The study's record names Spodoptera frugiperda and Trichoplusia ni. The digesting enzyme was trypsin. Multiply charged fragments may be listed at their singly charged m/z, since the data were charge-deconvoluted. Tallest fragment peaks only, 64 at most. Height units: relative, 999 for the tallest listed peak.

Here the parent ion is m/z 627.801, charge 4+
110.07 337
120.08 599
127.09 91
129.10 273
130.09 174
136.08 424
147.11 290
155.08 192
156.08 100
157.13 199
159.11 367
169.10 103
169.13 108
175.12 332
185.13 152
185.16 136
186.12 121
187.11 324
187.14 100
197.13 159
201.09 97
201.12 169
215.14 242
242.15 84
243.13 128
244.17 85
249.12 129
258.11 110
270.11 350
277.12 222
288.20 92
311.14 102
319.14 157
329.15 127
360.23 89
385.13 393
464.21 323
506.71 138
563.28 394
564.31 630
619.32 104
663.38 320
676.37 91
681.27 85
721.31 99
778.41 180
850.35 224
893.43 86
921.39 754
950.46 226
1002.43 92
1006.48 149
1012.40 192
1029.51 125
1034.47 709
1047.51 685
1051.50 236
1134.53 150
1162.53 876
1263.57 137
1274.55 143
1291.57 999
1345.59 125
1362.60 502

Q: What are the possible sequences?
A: SVEMHHEALQEAVPGDN[+0.9840]VGFNVK (prob. 0.99)

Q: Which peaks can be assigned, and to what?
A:
mz,ion
147.11,y1
360.23,y3
564.31,y5
663.38,y6
778.41,y7
893.43,y8
950.46,y9
1047.51,y10
187.11,b2
721.31,b6
850.35,b7
921.39,b8
1034.47,b9
1162.53,b10
1291.57,b11
1362.60,b12
129.10,y1-H2O
130.09,y1-NH3
1029.51,y10-H2O
169.10,b2-H2O
1274.55,b11-NH3
1345.59,b12-NH3
159.11,a2
1006.48,a9
1134.53,a10
1263.57,a11
127.09,PG-CO internal
155.08,PG internal
157.13,AL-CO internal
169.13,VP-CO internal
185.13,AL internal
197.13,VP internal
201.09,EA internal
242.15,LQ internal
258.11,QE internal
270.11,PGD internal
311.14,QEA-H2O internal
319.14,GFN internal
329.15,QEA internal
385.13,PGDN[+0.9840] internal
110.07,H immonium
120.08,F immonium

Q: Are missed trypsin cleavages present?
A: It has none.

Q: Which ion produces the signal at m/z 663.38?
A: Assignment for m/z 663.38: y6, i.e. the last 6 residues (VGFNVK), charge 1+.